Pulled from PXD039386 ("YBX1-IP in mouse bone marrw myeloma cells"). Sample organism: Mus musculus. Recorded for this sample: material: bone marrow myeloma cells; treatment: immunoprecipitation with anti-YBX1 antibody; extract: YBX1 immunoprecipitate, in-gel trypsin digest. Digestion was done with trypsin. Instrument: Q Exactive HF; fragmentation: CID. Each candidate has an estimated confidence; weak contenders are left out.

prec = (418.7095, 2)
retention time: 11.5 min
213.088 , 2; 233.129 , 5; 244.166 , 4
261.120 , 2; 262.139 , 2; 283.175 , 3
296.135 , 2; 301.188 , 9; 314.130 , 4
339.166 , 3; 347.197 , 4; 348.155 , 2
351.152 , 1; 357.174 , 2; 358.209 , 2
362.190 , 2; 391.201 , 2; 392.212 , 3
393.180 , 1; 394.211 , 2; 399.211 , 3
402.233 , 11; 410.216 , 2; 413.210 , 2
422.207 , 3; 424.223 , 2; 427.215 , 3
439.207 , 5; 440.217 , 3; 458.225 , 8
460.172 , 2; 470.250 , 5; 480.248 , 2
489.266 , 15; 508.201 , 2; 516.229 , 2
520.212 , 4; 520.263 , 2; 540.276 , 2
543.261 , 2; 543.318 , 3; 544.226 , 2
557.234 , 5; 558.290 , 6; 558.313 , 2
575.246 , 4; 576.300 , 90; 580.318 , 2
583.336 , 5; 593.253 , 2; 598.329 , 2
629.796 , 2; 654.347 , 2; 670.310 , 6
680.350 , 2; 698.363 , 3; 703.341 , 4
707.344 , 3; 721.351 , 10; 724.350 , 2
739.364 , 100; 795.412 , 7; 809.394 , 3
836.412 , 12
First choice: PYSSTGPK
Est. probability: 99%
Could also be: none
PTMs: none; Formula: C37H57N9O13; Mass error: -3.7 ppm; Intensity explained: 67%; Bonds covered: 6 of 7; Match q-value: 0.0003; Protein match: Tight junction protein 1 (Tjp1, P39447); Protein positions: 1176-1183; Organism: Mus musculus; Neutral mass: 835.404 Da; Residues whose order the peaks leave open: P7-K8
What each peak is:
233.129,a2
244.166,y2
261.120,b2
283.175,y3-H2O
301.188,y3
348.155,b3
402.233,y4
489.266,y5
558.290,y6-H2O
575.246,b6-H2O
576.300,y6
593.253,b6
721.351,y7-H2O
739.364,y7
836.412,precursor